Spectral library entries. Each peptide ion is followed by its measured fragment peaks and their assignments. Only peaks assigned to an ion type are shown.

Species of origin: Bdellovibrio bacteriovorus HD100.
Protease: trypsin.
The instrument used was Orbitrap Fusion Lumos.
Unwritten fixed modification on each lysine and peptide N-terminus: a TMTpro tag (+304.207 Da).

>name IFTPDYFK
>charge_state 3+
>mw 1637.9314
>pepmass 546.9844
451.319   100.0 y1
418.298   59.9 b1
598.388   55.4 y2
666.413   52.6 b3
136.075   48.0 immonium Y
565.365   45.1 b2
878.492   41.1 b5
213.086   37.1 internal-PD
120.080   30.8 immonium F
390.304   17.2 a1
761.450   16.4 y3
305.215   15.2 tag ion
876.478   15.0 y4
648.403   10.6 b3-H2O
376.151   10.5 internal-PDY
638.418   8.0 a3
973.537   5.3 y5
537.372   4.6 a2
1041.560   4.3 b6
Confidence: 99%

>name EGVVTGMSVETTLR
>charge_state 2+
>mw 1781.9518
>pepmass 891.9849
1349.704   100.0 y13
590.347   78.1 b3
1094.551   77.1 y10
434.257   61.3 b1
1193.620   61.3 y11
490.297   50.0 y4
689.415   48.4 b4
562.352   43.7 a3
993.499   41.2 y9
882.977   38.4 p-H2O 2+
491.280   34.9 b2
1293.679   23.6 b10
305.213   22.9 tag ion
288.202   20.5 y2
847.487   20.0 b6
1164.613   19.0 b9
978.525   18.4 b7
406.262   17.5 a1
389.250   13.7 y3
Confidence: 99%